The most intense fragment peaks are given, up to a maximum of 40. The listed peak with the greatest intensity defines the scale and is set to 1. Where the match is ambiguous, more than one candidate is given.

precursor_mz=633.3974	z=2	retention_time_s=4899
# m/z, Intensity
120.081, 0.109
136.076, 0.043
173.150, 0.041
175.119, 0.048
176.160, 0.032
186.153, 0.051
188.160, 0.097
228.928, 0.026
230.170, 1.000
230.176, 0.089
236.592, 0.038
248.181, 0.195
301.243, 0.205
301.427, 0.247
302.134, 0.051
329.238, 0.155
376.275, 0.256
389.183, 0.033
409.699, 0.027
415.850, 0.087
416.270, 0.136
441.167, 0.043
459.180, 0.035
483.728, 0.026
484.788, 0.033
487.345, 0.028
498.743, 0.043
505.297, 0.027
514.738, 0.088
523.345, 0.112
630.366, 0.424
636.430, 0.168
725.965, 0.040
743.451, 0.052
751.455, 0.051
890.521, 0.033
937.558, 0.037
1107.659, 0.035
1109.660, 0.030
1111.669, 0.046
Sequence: [TMT6plex]-VSVDIFK[TMT6plex] (high, 99%)
PTMs: a TMT 6/10/11-plex tag on the N-terminus and a TMT 6/10/11-plex tag on K7
Theoretical neutral mass: 1264.7797 Da
Intensity explained: 65%
Cleavages seen: 6 of 6
Protein's organism: Mus musculus
Precursor neutral mass: 1264.780 Da
Residues whose order the peaks leave open: none
Identified fragments:
F immonium 120.081
intact tag 230.170
a1 301.243
internal SVD 302.134
b1 329.238
y1 376.275
b2 416.270
a3 487.345
y2 523.345
b4 630.366
y3 636.430
b5 743.451
y4 751.455
b6 890.521
y6 937.558

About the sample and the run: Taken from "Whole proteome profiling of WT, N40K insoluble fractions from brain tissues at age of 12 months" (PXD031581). The biological material was derived from Mus musculus. Sample conditions: run type: fraction series; material: hippocampus; time: 12 months of age; extract: RIPA-insoluble fraction (8 M urea, 2% SDS); tmt mix: wild type and N40K transgenic; fraction: 25. Peptides were produced with trypsin as the protease. Recorded with HCD fragmentation (instrument: Q Exactive HF).